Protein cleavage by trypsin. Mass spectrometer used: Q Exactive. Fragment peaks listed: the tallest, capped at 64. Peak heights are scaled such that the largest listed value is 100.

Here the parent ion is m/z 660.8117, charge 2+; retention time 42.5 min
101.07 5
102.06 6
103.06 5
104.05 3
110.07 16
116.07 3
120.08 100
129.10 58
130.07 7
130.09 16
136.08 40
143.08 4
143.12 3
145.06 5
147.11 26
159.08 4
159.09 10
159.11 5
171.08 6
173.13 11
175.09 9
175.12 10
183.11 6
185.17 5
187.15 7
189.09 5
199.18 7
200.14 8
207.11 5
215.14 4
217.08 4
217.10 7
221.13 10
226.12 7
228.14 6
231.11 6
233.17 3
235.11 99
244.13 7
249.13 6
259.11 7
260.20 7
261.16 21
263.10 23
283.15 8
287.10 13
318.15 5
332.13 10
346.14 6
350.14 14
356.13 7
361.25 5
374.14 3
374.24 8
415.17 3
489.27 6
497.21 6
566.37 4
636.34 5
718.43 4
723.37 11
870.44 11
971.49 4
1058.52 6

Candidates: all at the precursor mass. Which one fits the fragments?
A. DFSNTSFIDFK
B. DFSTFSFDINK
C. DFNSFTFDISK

Answer: B, DFSTFSFDINK. Number of matched b and y ions: 5 for A, 11 for B and 3 for C.

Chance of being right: 0.99
Fragment annotation:
120.08 immonium F
129.10 y1-H2O
130.09 y1-NH3
147.11 y1
171.08 int(ST-H2O)
189.09 int(ST)
200.14 int(IN-CO)
221.13 int(TF-CO)
228.14 int(IN)
231.11 int(TF-H2O)
235.11 a2
244.13 y2-NH3
249.13 int(TF)
261.16 y2
263.10 b2
332.13 b3-H2O
350.14 b3
374.24 y3
489.27 y4
497.21 int(FSFD)
636.34 y5
723.37 y6
870.44 y7
971.49 y8
1058.52 y9